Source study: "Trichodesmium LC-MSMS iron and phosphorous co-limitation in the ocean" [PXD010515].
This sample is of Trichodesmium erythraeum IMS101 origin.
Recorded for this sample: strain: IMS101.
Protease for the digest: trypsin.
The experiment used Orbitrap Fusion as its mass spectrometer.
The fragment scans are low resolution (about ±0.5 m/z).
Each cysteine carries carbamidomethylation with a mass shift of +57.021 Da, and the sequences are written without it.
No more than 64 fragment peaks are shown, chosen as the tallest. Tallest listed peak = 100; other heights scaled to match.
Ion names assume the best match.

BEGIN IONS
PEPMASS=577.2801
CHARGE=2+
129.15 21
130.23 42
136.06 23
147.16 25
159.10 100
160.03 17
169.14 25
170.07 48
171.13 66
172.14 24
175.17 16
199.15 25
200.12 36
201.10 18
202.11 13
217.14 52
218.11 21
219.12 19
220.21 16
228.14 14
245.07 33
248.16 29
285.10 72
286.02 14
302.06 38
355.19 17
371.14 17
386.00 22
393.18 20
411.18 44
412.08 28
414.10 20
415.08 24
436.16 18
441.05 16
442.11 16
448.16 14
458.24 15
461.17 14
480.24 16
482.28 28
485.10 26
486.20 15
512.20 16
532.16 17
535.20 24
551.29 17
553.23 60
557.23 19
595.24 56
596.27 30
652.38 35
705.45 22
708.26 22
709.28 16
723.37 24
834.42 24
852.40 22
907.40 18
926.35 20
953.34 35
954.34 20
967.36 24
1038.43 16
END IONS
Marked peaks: {"y1 +K": 147.16, "y2 +T": 248.16, "y3 +Y": 411.18, "y4 +A": 482.28, "y5 +A": 553.23, "y6 +V": 652.38, "y7 +A": 723.37, "y8 +E": 852.40, "y9 +D": 967.36, "b2 +WD": 302.06, "y1-H2O": 129.15, "y3-H2O": 393.18, "y8-H2O": 834.42, "Y immonium": 136.06}
First choice: WDEAVAAYTK (prob. 0.99)
Modified residues: none | Share of listed intensity explained: 24% | Species: Trichodesmium erythraeum